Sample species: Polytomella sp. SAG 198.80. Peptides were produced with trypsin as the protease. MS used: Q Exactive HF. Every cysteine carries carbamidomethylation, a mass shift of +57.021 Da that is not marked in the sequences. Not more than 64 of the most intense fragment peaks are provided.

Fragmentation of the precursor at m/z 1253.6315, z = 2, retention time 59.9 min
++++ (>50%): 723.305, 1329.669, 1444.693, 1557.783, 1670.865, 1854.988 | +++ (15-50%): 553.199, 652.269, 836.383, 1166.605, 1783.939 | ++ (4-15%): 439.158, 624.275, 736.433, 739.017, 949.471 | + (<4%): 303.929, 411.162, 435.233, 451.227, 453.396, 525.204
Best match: (+42.01)-SGDHNVALILDYGSQYTQLITR, highly likely, 90%
Modifications: acetylation on the N-terminus
Precursor error: -0.6 ppm
Matched intensity: 97%
Bond coverage: 9 of 21
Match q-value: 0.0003
Protein match: GMP synthase [glutamine-hydrolyzing] (PPAR00522_LOCUS17703, A0A7S0YS74)
Protein positions: 2-23
Neutral mass: 2505.248 Da
Residues the ladder does not order: S1-H4, G13-R22
Identified fragments: a4 at 411.162 | b4 at 439.158 | a5 at 525.204 | b5 at 553.199 | a6 at 624.275 | b6 at 652.269 | b7 at 723.305 | b8 at 836.383 | b9 at 949.471 | y10 at 1166.605 | y11 at 1329.669 | y12 at 1444.693 | y13 at 1557.783 | y14 at 1670.865 | y15 at 1783.939 | y16 at 1854.988